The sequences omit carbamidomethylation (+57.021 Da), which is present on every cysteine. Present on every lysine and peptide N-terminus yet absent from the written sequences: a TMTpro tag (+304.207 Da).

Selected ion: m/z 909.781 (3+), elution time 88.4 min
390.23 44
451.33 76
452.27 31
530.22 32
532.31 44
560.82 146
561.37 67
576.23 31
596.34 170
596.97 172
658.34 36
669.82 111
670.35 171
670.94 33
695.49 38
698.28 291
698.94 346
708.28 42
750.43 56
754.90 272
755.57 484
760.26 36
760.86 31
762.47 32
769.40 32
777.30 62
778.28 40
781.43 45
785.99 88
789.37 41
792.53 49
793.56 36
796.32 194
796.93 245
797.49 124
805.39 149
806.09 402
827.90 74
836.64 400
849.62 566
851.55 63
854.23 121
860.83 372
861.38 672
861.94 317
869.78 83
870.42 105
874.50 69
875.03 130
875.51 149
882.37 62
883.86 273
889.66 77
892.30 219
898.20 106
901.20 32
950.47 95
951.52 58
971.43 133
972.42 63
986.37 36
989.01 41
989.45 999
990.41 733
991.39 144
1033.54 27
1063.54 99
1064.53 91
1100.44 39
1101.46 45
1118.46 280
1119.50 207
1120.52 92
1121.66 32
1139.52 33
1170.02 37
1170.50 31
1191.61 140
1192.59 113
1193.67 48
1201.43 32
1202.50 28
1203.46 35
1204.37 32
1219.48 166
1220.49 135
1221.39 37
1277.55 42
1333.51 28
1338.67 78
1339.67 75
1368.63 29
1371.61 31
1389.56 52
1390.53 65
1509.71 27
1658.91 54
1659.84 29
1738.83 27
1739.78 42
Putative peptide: LCSGEVLGAFGLTEPDGGSDAGGTR (0.99)
Modified residues: only the fixed ones
Chemical formula: C108[13C]7H184N30[15N]2O42S
Monoisotopic mass: 2726.3142 Da
Backbone bonds with an ion: 12 of 24
From protein: Isovaleryl-CoA dehydrogenase (KY5_2919, A0A291Q8X0)
Position in protein: 114-138
Taxon: Streptomyces formicae
Measured neutral mass: 2726.321 Da
Order taken from the database: L1-E5, G11-L12, G17-S19, D20-R25
Peak annotations: b8++ (560.82), y6+ (576.23), b9++ (596.34), b10++ (669.82), y15++ (695.49), b12++ (754.90), y9+ (777.30), y9+ isotope (778.28), b13-H2O++ or y17-NH3++ (796.32), b13++ (805.39), b5+ (851.55), b14-H2O++ (860.83), b14++ (870.42), y19++ (889.66), y10+ (892.30), b6+ (950.47), b6+ isotope (951.52), y11-H2O+ (971.43), y11+ (989.45), y11+ isotope (990.41), b7+ (1063.54), y12+ (1118.46), y12+ isotope (1119.50), b9+ (1191.61), b9+ isotope (1192.59), y13+ (1219.48), y13+ isotope (1220.49), b10+ (1338.67), b10+ isotope (1339.67), y15+ (1389.56), b14+ (1738.83)

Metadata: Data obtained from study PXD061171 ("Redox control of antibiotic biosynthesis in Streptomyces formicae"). The sample analysed here came from Streptomyces formicae. Sample details: material: whole-cell biomass; medium: SFM agar; time: 5 days growth. Proteolysis: trypsin. The instrument was Orbitrap Eclipse, and the fragmentation method was CID. Low-resolution MS/MS; allow 0.5 m/z on fragment masses.